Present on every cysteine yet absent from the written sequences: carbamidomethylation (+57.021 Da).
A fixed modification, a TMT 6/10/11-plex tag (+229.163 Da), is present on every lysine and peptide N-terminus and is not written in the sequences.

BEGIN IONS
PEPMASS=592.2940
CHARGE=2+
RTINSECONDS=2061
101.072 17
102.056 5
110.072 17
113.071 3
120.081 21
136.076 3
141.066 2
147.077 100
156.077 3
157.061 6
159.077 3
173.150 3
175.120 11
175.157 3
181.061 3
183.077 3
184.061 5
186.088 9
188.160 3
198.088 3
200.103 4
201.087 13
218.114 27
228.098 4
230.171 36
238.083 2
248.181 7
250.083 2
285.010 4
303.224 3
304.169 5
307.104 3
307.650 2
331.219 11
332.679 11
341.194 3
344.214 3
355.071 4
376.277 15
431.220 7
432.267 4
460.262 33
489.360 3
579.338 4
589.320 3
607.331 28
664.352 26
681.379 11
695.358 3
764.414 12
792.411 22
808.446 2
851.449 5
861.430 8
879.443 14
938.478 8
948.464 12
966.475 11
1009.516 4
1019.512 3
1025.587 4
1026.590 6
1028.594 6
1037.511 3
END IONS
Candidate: TEFGQSSAQ 0.99
Calculated monoisotopic mass: 1182.5720 Da | Explained intensity: 72% | Backbone bonds with an ion: 8 of 8 | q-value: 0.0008 | Taxon: Oreochromis niloticus | Observed mass: 1182.573 Da
What each peak is: y1 (147.077), whole tag (230.171), b2 (460.262), b3 (607.331), y2 (218.114), b4 (664.352), b5 (792.411), imm F (120.081), imm Q (101.072), b6 (879.443), y2-NH3 (201.087), a5 (764.414), b7-H2O (948.464), b7 (966.475), b1 (331.219), int GQ (186.088), b6-H2O (861.430), a7 (938.478), imm E (102.056), a6 (851.449), a3 (579.338), a8 (1009.516), y2-H2O (200.103), a2 (432.267), b8 (1037.511), b3-H2O (589.320), a1 (303.224), int SA (159.077), int SA-H2O (141.066)

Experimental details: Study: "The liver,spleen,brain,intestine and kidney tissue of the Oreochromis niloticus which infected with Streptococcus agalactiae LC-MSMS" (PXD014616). Taxon: Oreochromis niloticus niloticus. Recorded for this sample: fraction: 5. Protein digestion was performed with trypsin. Spectra from Q Exactive, fragmentation method HCD.